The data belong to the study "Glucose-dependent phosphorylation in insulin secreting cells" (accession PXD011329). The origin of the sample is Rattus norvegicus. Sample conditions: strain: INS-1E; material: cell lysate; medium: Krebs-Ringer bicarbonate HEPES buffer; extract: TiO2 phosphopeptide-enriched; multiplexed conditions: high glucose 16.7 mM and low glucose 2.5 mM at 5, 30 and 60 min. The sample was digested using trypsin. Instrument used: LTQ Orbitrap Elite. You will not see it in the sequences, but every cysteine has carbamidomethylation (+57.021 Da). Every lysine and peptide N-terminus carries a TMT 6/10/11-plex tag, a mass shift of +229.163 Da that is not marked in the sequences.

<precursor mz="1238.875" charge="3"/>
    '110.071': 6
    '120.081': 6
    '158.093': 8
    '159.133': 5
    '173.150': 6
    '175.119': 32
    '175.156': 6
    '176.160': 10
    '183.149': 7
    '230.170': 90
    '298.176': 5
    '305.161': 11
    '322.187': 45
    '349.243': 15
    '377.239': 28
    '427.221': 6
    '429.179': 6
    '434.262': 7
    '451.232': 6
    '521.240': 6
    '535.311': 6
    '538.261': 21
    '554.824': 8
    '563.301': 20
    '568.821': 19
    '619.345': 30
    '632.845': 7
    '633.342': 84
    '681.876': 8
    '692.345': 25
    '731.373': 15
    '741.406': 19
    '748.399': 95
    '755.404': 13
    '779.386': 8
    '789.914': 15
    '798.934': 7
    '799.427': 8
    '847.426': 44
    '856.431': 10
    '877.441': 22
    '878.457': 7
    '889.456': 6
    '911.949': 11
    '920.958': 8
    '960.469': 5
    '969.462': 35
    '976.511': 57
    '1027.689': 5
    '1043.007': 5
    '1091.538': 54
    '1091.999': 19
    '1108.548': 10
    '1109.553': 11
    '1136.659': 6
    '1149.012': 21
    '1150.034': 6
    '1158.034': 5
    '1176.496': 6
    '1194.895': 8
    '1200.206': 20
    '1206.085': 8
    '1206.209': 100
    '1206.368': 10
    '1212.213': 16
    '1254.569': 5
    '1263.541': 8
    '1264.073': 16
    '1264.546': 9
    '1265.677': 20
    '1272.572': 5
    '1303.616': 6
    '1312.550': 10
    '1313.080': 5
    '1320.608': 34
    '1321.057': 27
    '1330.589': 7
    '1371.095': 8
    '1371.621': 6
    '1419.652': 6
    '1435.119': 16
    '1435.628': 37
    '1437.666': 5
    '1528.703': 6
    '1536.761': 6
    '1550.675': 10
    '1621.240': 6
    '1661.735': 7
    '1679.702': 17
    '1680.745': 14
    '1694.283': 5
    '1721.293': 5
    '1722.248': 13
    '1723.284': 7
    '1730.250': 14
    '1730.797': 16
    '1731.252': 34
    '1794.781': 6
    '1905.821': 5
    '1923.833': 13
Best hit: FGEESKEPFS[Phospho]DEDEDDNDDVEPISEFR [very strong, 99%]
Modified residues: phosphorylation on S10
Chemical formula: C150[13C]8H231N34[15N]2O65P
Intensity explained: 66%
Cleavages seen: 19 of 26
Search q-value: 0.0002
Protein: Methylosome subunit pICln (Clns1a, Q04753)
Protein positions: 86-112
Precursor neutral mass: 3713.603 Da
Annotated peaks: imm(F) = 120.081, y1-NH3 = 158.093, y1 = 175.119, intact tag = 230.170, internal PIS = 298.176, y2-NH3 = 305.161, y2 = 322.187, a1 = 349.243, b1 = 377.239, internal EPIS = 427.221, b2 = 434.262, y3 = 451.232, y4-NH3 = 521.240, a3 = 535.311, y4 = 538.261, b3 = 563.301, b6^2 = 568.821, b7^2 = 633.342, b8^2 = 681.876, b4 = 692.345, y6-NH3 = 731.373, y6 = 748.399, b9^2 = 755.404, b10-H3PO4^2 = 789.914, b11-H3PO4^2 = 847.426, y7 = 877.441, b12-H3PO4^2 = 911.949, b13-H3PO4^2 = 969.462, y8 = 976.511, y9 = 1091.538, b16-H3PO4^2 = 1149.012, prec-H3PO4^3 = 1206.209, b18-H3PO4^2 = 1263.541, b7 = 1265.677, y11 = 1320.608, b19-H3PO4^2 = 1321.057, b21-H3PO4^2 = 1435.119, y12 = 1435.628, y14 = 1679.702